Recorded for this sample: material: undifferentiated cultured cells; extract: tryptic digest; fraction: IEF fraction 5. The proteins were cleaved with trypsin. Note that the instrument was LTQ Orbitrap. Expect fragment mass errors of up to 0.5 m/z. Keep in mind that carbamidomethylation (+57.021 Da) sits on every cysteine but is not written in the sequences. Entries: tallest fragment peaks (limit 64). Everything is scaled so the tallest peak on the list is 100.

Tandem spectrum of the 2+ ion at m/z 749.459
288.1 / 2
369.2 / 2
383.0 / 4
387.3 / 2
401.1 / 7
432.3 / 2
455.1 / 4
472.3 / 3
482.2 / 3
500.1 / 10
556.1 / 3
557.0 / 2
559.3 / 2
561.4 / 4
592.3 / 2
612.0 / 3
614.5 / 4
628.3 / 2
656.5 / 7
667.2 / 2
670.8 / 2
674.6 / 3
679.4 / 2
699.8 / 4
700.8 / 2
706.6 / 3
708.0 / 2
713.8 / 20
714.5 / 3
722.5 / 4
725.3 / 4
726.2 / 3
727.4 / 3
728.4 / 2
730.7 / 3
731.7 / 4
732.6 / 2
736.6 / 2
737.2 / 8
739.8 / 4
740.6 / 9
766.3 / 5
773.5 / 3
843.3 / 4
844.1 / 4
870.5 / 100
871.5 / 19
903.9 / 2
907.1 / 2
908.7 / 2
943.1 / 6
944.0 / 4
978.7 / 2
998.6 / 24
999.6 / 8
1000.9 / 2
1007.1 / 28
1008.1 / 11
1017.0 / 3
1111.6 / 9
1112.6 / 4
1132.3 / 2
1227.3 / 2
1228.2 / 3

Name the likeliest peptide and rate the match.
1) VSAELKPVIATLTR	99%

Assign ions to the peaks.
b5-H2O 482.2, b5 500.1, y5 561.4, b6 628.3, b7 725.3, prec-H2O++ 740.6, y7 773.5, y8 870.5, y8 M+1 871.5, y9 998.6, y9 M+1 999.6, y10 1111.6, y10 M+1 1112.6

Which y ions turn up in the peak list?
y5, y7, y8, y9 and y10.